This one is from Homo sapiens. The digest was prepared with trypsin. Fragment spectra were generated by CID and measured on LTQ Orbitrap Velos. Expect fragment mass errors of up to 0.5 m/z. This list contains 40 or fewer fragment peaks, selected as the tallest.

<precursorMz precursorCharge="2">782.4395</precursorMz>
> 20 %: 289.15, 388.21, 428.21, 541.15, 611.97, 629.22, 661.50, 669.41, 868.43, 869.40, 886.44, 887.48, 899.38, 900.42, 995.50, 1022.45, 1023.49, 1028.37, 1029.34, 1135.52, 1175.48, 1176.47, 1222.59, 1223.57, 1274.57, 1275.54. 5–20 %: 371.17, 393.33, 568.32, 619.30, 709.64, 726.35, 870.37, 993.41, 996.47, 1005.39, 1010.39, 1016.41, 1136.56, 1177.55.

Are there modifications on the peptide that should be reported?
Yes. To be listed: a heavy SILAC label on K6 and a heavy SILAC label on K13.

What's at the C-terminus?
Lysine, K.

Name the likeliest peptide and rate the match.
ELVSLK(+8)QEQQAFK(+8) (confidence 0.99)

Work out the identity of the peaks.
* 1022.45 = y8
* 886.44 = y7
* 611.97 = y10 2+
* 1222.59 = y10
* 661.50 = y11 2+
* 1135.52 = y9
* 887.48 = y7 isotope
* 1023.49 = y8 isotope
* 868.43 = y7-H2O
* 629.22 = y5
* 1223.57 = y10 isotope
* 1005.39 = y8-NH3
* 1136.56 = y9 isotope
* 568.32 = y9 2+

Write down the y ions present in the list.
y5, y7, y8, y9, y10 and y11.

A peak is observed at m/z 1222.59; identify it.
The signal at m/z 1222.59 is annotated y10: the last 10 residues (SLKQEQQAFK), charge 1+.

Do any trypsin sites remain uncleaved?
None.